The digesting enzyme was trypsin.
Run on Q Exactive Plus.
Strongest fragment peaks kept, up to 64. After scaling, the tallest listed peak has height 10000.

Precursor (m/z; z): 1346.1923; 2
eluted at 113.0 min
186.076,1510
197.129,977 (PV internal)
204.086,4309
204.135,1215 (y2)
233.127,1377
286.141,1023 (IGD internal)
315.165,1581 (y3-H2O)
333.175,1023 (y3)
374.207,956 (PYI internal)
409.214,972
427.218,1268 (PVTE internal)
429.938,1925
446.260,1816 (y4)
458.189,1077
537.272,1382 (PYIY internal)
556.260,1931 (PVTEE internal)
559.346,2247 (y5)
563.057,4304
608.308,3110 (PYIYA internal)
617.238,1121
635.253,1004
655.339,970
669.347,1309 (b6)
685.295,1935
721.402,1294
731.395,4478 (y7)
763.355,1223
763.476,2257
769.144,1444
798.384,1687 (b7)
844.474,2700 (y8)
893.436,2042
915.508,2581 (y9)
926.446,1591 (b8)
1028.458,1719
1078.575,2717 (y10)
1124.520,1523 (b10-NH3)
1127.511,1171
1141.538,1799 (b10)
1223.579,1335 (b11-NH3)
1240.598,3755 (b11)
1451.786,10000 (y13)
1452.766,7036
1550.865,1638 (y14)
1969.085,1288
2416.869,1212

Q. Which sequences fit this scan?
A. IPVTEEEQTNVPYIYAIGDILEGK, 0.99

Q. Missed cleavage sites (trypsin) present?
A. There are none.

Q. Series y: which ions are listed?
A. y2, y3, y4, y5, y7, y8, y9, y10, y13 and y14.